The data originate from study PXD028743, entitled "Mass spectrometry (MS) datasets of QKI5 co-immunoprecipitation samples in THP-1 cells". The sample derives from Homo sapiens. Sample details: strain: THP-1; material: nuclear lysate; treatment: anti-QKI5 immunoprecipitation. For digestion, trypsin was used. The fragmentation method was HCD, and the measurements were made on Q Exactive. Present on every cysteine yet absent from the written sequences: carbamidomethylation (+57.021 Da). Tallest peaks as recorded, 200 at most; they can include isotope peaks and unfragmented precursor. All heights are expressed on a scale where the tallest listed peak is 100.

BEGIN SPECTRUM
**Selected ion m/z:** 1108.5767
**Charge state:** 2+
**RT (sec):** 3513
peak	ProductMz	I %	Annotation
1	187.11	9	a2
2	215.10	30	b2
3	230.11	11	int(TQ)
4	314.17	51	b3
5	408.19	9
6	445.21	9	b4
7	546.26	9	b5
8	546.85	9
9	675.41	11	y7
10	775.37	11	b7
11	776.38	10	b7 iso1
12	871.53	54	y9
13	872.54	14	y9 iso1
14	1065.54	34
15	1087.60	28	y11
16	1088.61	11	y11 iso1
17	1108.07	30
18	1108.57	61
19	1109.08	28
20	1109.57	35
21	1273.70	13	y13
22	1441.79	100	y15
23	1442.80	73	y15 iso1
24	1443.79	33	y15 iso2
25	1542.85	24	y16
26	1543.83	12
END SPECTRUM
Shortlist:
#1 DVVMTQTPASVSEPVGGTVTIK (strong)
Matched intensity: 70%
Bonds covered: 10 of 21
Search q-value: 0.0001
Stretches of unproven order: D1-V2, P8-A9, S10-V11, S12-E13, P14-V15, G16-K22